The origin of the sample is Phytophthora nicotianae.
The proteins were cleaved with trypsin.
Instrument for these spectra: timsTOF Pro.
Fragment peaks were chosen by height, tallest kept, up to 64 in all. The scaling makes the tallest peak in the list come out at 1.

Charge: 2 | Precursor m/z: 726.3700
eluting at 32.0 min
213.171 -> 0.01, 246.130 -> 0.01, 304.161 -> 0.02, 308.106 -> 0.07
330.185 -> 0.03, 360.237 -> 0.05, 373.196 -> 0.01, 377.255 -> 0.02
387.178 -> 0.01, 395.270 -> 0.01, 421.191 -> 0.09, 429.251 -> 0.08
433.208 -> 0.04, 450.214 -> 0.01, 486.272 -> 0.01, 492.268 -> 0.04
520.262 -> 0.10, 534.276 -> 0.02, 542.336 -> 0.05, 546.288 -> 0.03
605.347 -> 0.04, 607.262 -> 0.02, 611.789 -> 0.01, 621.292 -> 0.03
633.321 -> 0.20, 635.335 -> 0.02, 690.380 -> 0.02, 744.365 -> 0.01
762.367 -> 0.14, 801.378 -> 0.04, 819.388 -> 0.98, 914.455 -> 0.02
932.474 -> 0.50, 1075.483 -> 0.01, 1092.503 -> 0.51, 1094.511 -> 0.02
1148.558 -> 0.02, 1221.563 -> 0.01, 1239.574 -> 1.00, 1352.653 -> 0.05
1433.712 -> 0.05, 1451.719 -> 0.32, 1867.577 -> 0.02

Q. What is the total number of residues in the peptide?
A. 12 residues in total.

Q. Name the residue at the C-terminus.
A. Arginine, symbol R.

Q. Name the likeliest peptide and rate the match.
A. VIFC[+57.0215]IGESLEER (near certain)

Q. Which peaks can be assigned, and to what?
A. y2 (304.161), y3 (433.208), y4 (546.288), y5 (633.321), y6 (762.367), y7 (819.388), y8 (932.474), y9 (1092.503), y10 (1239.574), y11 (1352.653), b4 (520.262), b10 (1148.558), y6-H2O (744.365), y7-H2O (801.378), y8-H2O (914.455), y9-NH3 (1075.483), y10-H2O (1221.563), a4 (492.268), p (1451.719), internal FC[+57.0215] (308.106), internal IFC[+57.0215] (421.191), internal IFC[+57.0215]I (534.276)

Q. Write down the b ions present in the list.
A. b4 and b10.